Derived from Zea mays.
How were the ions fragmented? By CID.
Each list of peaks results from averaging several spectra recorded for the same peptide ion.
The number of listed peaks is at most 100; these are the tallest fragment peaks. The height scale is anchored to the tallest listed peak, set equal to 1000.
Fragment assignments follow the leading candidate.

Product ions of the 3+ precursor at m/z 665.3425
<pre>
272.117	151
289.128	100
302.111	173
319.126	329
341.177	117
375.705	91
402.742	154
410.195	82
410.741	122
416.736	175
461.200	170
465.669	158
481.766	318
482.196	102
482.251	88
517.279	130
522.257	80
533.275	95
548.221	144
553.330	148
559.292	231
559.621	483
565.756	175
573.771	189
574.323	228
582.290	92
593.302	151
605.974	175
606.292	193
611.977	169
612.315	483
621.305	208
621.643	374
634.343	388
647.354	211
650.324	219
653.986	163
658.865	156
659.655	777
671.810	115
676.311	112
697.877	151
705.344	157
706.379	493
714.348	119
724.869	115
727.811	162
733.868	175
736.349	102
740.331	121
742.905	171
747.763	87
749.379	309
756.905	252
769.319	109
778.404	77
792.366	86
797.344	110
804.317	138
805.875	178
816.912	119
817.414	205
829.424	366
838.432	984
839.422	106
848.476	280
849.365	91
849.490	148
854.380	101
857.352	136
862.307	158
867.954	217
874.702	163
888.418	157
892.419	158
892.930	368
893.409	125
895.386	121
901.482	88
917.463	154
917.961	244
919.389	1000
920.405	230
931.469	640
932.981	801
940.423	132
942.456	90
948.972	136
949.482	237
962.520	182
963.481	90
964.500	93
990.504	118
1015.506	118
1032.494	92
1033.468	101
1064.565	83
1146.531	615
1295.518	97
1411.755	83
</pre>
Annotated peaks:
482.196,y3
919.389,y7
1032.494,y8
1146.531,y9
573.771,y9 2+
671.810,y11 2+
892.419,y15 2+
948.972,y16 2+
848.476,b8
962.520,b9
481.766,b9 2+
1411.755,b13
706.379,b13 2+
756.905,b14 2+
838.432,b15 2+
931.469,b16 2+
302.111,y2-NH3
634.343,b6-H2O
697.877,b13-NH3 2+
829.424,b15-H2O 2+
659.655,parent-NH3 3+
341.177,internal DKP
849.490,b8 iso1
920.405,y7 iso1
949.482,y16 2+ iso1
Peptide call: PLDKPTPVNLAQHTYWN - 99%
Mods: none; Elemental formula: C92H136N24O26; Matched intensity: 40%; Bonds covered: 10 of 16; Residues whose order the peaks leave open: D3-T6, P7-V8, A11-H13